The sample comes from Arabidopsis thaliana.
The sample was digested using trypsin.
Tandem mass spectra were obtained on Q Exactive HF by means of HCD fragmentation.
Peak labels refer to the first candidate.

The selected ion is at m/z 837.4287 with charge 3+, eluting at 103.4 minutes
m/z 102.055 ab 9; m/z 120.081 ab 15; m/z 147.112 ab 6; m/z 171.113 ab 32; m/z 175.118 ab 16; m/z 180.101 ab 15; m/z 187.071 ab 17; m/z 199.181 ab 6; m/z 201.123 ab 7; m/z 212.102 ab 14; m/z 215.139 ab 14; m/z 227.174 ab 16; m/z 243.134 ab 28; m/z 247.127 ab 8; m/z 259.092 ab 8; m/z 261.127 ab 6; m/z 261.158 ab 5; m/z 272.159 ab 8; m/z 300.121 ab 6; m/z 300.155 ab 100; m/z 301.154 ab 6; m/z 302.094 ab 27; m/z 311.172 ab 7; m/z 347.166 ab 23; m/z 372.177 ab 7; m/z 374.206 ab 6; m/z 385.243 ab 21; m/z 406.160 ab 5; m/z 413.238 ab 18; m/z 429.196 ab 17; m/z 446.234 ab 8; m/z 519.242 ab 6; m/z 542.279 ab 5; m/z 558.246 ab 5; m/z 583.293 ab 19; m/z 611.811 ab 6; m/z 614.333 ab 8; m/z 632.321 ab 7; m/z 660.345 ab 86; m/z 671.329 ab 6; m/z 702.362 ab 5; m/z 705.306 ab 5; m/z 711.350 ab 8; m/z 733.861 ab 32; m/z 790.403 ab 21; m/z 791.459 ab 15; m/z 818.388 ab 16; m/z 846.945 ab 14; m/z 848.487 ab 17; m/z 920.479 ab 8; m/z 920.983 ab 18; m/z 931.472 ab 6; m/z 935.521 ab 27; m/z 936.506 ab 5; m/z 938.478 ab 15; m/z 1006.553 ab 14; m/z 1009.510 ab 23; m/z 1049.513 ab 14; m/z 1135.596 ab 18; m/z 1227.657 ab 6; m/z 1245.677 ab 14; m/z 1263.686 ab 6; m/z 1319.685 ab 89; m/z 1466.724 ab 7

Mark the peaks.
m/z 300.155: b3
m/z 1319.685: y12
m/z 660.345: y12^2
m/z 171.113: b2
m/z 733.861: y13^2
m/z 243.134: EI internal
m/z 1009.510: y9
m/z 347.166: y3
m/z 790.403: y14^2
m/z 385.243: a4
m/z 583.293: y5
m/z 413.238: b4
m/z 429.196: GEIE internal
m/z 187.071: GE internal
m/z 818.388: b7
m/z 175.118: y1
m/z 120.081: F immonium
m/z 938.478: y8
m/z 212.102: PN internal
m/z 215.139: EI-CO internal
m/z 1049.513: y18^2
m/z 846.945: y15^2
m/z 102.055: E immonium
m/z 920.479: y16^2
m/z 446.234: y4
m/z 259.092: EE internal
m/z 711.350: y6
m/z 272.159: a3
m/z 1466.724: y13
m/z 372.177: EIE internal
m/z 311.172: PNV internal
m/z 931.472: b8
m/z 519.242: IEEF internal
m/z 261.127: LM[+15.9949] internal
m/z 611.811: y11^2
m/z 671.329: b6
m/z 406.160: EEF internal
m/z 542.279: b5
m/z 261.158: FI internal

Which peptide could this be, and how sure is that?
* LGEIEEFILM[+15.9949]PNVANLQHVGDR (near certain)
Looks chimeric with: LLILEHGLEASSIEASGPYGTLLK [z=3] - y1 147.112, b2 227.174, y7 791.459, y8 848.487, y9 935.521, y10 1006.553, y11 1135.596, b12 1263.686